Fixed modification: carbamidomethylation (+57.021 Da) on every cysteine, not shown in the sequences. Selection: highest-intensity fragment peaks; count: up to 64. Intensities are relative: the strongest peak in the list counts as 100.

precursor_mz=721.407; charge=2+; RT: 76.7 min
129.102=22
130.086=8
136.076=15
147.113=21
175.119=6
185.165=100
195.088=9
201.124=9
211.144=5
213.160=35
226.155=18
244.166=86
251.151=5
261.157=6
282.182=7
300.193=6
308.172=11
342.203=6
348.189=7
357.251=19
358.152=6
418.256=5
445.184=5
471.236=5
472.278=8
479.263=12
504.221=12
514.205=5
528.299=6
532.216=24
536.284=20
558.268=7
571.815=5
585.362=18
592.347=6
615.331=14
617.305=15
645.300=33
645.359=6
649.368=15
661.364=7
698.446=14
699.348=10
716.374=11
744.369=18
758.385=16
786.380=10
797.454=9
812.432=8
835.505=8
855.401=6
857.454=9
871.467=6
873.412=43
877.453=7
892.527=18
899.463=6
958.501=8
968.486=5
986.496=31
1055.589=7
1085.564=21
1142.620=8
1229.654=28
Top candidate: VISSYGHIIDLPK, probability 0.99
Mods: none
Chemical formula: C67H108N16O19
Calculated mass: 1440.7977 Da
Explained intensity: 65%
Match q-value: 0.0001
From protein: DNA topoisomerase 1 (topA, D5RCN1)
Species: Fusobacterium nucleatum
Peaks accounted for: {"147.113": "y_1 +K", "244.166": "y_2 +P", "357.251": "y_3 +L", "472.278": "y_4 +D", "585.362": "y_5 +I", "698.446": "y_6 +I", "835.505": "y_7 +H", "418.256": "y_7 2+", "892.527": "y_8 +G", "1055.589": "y_9 +Y", "528.299": "y_9 2+", "1142.620": "y_10 +S", "571.815": "y_10 2+", "1229.654": "y_11 +S", "615.331": "y_11 2+", "213.160": "b_2 +VI", "300.193": "b_3 +S", "744.369": "b_7", "857.454": "b_8 +I", "1085.564": "b_10 +ID", "129.102": "y_1-H2O", "130.086": "y_1-NH3", "226.155": "y_2-H2O", "282.182": "b_3-H2O", "185.165": "a_2", "716.374": "a_7", "195.088": "int. GH", "201.124": "int. IS", "211.144": "int. LP", "251.151": "int. HI", "308.172": "int. GHI", "342.203": "int. IID", "358.152": "int. YGH", "445.184": "int. SYGH", "471.236": "int. YGHI", "479.263": "int. HIID", "136.076": "imm. Y"}

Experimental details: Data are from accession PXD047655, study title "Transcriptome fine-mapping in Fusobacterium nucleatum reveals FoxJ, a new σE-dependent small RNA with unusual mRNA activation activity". organism=Fusobacterium nucleatum subsp. nucleatum ATCC 23726. Sample conditions: strain: ATCC 23726; material: cells; genome: NZ_CP028109.1. The peptides come from proteins digested with trypsin. Setup: Orbitrap Fusion, HCD.